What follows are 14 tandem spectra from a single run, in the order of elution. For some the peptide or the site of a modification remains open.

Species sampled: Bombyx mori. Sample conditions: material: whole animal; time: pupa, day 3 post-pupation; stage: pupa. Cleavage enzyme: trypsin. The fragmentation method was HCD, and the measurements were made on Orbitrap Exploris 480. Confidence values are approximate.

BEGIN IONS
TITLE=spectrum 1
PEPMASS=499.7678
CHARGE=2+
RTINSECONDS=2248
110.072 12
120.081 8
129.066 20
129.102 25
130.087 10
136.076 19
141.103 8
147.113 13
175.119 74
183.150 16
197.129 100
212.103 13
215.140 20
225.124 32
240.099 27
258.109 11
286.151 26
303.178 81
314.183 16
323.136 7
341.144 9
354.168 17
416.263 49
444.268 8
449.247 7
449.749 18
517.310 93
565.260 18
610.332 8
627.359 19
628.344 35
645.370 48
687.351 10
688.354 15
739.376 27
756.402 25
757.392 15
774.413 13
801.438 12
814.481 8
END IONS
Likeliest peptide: E[-18.0106]LEQTIQR 0.75 / ELE[-18.0106]QTIQR 0.15
Peak identities, taking the likeliest candidate: a2 (197.129) | y4 (517.310) | y2 (303.178) | y1 (175.119) | y3 (416.263) | y5 (645.370) | y5-NH3 (628.344) | b2 (225.124) | internal EQ-H2O (240.099) | y2-NH3 (286.151) | y6-H2O (756.402) | internal TI (215.140) | y5-H2O (627.359) | b5-H2O (565.260) | b3 (354.168) | y5-H2O²⁺ (314.183) | y6-NH3 (757.392) | y6 (774.413) | internal EQ (258.109)

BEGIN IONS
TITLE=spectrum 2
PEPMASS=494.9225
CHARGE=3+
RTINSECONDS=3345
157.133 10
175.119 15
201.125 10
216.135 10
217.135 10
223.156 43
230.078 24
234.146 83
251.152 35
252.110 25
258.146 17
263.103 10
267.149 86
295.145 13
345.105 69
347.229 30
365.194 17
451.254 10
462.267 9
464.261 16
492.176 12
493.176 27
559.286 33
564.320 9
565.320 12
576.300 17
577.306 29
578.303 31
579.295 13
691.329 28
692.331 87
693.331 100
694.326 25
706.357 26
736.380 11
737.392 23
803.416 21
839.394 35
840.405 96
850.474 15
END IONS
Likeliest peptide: NHIVNTPFGETPR at M+1 0.99
Peak identities: y5 (559.286) | b5 (578.303) | y6 (706.357) | b2 (252.110) | y7 (803.416) | b3 (365.194) | b4 (464.261) | y1 (175.119)

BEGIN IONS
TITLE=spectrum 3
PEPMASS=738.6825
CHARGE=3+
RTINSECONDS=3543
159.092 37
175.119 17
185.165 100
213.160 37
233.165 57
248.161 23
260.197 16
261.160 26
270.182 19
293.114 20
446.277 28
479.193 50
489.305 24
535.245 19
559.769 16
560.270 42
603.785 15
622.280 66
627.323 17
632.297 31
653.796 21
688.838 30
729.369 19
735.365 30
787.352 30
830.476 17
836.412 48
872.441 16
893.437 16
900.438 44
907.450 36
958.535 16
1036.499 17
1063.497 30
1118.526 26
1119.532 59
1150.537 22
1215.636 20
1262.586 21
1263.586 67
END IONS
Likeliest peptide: RLDGGQC[+57.0215]LYNEATISSSGER at M+1 0.99
Peak identities: y6 (622.280) | y8 (836.412) | b8 (900.438) | y9 (907.450) | b7 (787.352) | b9 (1063.497) | y7 (735.365) | y11 (1150.537) | b11²⁺ (653.796) | y5 (535.245) | b6 (627.323) | y1 (175.119) | y10 (1036.499) | a8 (872.441)

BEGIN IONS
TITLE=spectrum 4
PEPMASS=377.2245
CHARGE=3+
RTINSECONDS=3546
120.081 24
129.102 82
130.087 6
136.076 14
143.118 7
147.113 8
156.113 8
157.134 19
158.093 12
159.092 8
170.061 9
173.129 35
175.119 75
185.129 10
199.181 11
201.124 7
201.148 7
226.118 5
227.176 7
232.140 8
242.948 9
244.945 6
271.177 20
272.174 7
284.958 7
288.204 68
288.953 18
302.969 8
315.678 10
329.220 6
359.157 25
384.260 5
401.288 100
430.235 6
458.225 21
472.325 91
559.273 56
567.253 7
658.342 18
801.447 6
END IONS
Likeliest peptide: SLKN[+0.9840]DVALLR 0.98
Peak identities: y3 (401.288) | y4 (472.325) | y1 (175.119) | y2 (288.204) | b5 (559.273) | a2 (173.129) | internal KN[+0.9840]D (359.157) | internal KN[+0.9840]DV (458.225) | y2-NH3 (271.177) | internal AL-CO (157.134) | b6 (658.342) | y1-NH3 (158.093) | internal LL-CO (199.181) | internal AL (185.129) | internal LL (227.176) | b2 (201.124) | y3²⁺ (201.148) | y7 (801.447) | b3 (329.220) | y3-NH3 (384.260)

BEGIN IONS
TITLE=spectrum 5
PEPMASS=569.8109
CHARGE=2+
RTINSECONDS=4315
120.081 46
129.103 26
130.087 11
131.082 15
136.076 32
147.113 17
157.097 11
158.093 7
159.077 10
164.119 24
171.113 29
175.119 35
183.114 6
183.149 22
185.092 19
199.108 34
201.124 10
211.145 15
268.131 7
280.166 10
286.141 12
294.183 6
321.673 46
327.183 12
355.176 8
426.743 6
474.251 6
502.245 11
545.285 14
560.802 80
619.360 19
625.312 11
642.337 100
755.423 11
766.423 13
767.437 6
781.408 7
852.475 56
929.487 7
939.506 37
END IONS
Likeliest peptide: TPSPLPPSWR at M+1 0.99
Peak identities: y5 (642.337) | y7 (852.475) | y5²⁺ (321.673) | y8 (939.506) | y1 (175.119) | b2 (199.108) | a2 (171.113) | internal PL-CO (183.149) | internal PS (185.092) | internal PL (211.145) | y4 (545.285) | b3 (286.141) | internal PS-CO (157.097) | y5-NH3 (625.312) | y6 (755.423) | y1-NH3 (158.093) | b3-H2O (268.131) | y7²⁺ (426.743)

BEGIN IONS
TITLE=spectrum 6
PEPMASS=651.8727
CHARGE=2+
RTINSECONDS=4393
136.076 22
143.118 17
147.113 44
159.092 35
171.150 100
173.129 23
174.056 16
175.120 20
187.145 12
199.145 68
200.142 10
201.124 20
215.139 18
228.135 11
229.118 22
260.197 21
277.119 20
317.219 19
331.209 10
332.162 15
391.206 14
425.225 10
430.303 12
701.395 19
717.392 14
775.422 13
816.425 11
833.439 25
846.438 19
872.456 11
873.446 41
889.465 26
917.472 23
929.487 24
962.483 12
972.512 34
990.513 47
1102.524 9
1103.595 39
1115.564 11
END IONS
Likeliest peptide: VVLTNTDEIGLK at M+1 0.99
Peak identities: a2 (171.150) | b2 (199.145) | y9 (990.513) | y1 (147.113) | y10 (1103.595) | y8 (889.465) | y2 (260.197) | y3 (317.219) | internal LT (215.139) | y7 (775.422) | y4 (430.303) | internal LT-CO (187.145)

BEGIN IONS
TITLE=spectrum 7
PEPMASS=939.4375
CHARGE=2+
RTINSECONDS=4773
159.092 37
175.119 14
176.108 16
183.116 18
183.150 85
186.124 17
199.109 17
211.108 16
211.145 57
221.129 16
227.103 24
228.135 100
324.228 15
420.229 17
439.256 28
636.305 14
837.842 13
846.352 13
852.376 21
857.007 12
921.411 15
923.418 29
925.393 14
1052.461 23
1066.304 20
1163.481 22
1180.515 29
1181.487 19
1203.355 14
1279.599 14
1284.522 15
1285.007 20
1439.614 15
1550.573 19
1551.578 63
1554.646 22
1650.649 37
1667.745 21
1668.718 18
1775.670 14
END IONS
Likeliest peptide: PILDC[+57.0215]VQEASETDC[+57.0215]LK 0.99
Peak identities: internal VQ (228.135) | a2 (183.150) | b2 (211.145) | y8 (923.418) | y10 (1180.515) | b4 (439.256) | y9 (1052.461) | y13 (1554.646) | y14 (1667.745) | y7 (852.376) | y3 (420.229) | b3 (324.228) | y12 (1439.614) | y5 (636.305) | y11 (1279.599)

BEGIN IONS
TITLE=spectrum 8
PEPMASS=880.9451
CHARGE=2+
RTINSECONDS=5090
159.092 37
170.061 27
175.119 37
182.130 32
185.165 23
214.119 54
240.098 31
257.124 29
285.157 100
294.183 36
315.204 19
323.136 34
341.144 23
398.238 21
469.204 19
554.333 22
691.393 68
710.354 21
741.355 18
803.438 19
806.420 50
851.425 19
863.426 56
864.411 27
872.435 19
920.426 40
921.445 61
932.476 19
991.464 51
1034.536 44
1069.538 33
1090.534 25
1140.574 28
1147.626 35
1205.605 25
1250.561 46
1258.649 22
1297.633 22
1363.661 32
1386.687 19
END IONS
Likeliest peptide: VNAIIC[+57.0215]VAGGW[+31.9898]AGGNAAK 0.35
Peak identities: b3 (285.157) | b2 (214.119) | y11 (991.464) | y13 (1250.561) | y10 (920.426) | immonium W (159.092) | internal NAA (257.124) | y12 (1090.534) | b4 (398.238) | p-NH3²⁺ (872.435)

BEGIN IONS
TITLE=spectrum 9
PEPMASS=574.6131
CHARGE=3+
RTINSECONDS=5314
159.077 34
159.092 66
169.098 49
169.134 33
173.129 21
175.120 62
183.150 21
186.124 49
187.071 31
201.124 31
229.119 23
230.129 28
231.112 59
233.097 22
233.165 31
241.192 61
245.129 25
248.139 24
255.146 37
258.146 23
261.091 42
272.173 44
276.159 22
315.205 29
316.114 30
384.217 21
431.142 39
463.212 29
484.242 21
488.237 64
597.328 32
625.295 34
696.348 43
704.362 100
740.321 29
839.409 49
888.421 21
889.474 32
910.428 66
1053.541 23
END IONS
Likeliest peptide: [+42.0106]-LLDAEDIAVDHPDEK 0.40
Peak identities: y8 (910.428) | y4 (488.237) | a2 (241.192) | internal DAED (431.142) | y5 (625.295) | internal DAE (316.114) | y6 (740.321) | y2-H2O (258.146) | y2 (276.159) | b3 (384.217)

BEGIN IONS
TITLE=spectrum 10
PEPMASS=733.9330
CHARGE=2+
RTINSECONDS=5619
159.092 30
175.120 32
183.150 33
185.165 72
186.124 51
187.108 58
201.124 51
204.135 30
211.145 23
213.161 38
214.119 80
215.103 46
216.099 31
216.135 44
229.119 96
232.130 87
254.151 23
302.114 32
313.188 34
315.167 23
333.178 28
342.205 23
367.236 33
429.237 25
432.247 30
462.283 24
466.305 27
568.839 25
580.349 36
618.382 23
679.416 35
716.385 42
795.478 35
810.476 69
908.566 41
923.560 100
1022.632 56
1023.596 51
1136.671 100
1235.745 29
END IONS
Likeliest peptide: IDLSKPGVIVNVVN 0.99
Peak identities: b11 (1136.671) | b9 (923.560) | b2 (229.119) | y2 (232.130) | y2-H2O (214.119) | internal VI-CO (185.165) | b8 (810.476) | b10 (1022.632) | a2 (201.124) | y2-NH3 (215.103) | internal SK (216.135) | internal VI (213.161) | internal PGVIVN (580.349) | y3-H2O (313.188) | internal PGVI (367.236) | b12 (1235.745) | internal PGVIV (466.305) | b11²⁺ (568.839) | b4 (429.237) | b9²⁺ (462.283) | b3 (342.205) | internal PGV (254.151) | b12²⁺ (618.382)

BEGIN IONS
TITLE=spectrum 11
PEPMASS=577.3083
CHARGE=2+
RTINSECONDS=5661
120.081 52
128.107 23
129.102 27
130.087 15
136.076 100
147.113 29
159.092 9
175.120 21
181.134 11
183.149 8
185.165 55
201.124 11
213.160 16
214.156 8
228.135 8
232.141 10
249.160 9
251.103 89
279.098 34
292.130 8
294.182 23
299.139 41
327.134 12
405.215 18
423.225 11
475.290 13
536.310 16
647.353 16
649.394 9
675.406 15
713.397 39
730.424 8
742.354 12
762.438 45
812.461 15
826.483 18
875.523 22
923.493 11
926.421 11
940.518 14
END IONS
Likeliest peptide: N[+0.9840]YLSSITNIK 0.98
Peak identities: immonium Y (136.076) | a2 (251.103) | y7 (762.438) | b2 (279.098) | y1 (147.113) | y1-H2O (129.102) | y8 (875.523) | y1-NH3 (130.087) | y6 (675.406) | y4 (475.290)

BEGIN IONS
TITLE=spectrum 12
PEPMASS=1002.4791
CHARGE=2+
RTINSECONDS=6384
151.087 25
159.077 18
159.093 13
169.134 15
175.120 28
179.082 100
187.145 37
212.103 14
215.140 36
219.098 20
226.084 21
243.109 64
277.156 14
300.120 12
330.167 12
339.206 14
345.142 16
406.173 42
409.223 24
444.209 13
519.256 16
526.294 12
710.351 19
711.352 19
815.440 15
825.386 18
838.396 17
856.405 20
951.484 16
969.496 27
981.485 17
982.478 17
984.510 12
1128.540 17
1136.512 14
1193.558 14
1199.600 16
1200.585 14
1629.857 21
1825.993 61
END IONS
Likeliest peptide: TIDNPSDLLIESEQAASAE at M+1 0.90
Peak identities: a2 (187.145) | b2 (215.140) | b9 (969.496) | y2 (219.098) | b8 (856.405) | b8-H2O (838.396) | b9-H2O (951.484) | internal SEQ (345.142) | b4 (444.209) | b3 (330.167) | internal PSD (300.120)

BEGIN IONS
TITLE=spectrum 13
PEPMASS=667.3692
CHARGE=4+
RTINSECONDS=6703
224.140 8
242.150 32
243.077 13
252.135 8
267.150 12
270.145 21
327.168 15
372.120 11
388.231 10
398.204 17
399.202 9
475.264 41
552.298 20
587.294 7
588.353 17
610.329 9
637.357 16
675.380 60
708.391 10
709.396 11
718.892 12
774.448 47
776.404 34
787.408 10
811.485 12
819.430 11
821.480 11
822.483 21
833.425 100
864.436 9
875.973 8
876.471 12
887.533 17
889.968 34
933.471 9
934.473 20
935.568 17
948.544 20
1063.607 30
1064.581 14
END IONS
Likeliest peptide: RYPIPAIHPDLYDNILVSISAAAR at M+1 0.99
Peak identities: b14²⁺ (833.425) | y7 (675.380) | y8 (774.448) | y5 (475.264) | b15²⁺ (889.968) | b13²⁺ (776.404) | b8 (948.544) | y6 (588.353) | y9 (887.533) | b11²⁺ (637.357) | b12²⁺ (718.892) | b7 (811.485) | y4 (388.231)

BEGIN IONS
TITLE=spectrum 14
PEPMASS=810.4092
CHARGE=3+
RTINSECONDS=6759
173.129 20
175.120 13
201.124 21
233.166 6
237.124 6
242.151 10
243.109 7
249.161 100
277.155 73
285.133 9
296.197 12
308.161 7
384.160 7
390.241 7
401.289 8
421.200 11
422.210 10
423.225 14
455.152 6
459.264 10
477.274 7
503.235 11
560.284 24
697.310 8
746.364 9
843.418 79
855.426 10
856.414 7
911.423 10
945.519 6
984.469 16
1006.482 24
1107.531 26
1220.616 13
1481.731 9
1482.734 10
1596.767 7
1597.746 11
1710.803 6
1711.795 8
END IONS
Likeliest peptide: LYLSLQNN[+0.9840]GGFLTYPWHFEK at M+1 0.80 / LYLSLQN[+0.9840]NGGFLTYPWHFEK at M+1 0.05
Peak identities, taking the likeliest candidate: a2 (249.161) | y6 (843.418) | b2 (277.155) | y8 (1107.531) | y7 (1006.482) | y4 (560.284) | internal LS (201.124) | internal LS-CO (173.129) | y3 (423.225) | y9 (1220.616) | internal PWH (421.200) | internal LQ (242.151) | y6²⁺ (422.210) | y12 isotope (1482.734) | b4-H2O (459.264) | y15-NH3²⁺ (911.423) | y5 (746.364) | y12 (1481.731) | internal HF (285.133) | internal PWHFE (697.310) | y14 isotope (1711.795) | b3 (390.241) | b4 (477.274) | internal QN (243.109) | y13 (1596.767) | y14 (1710.803)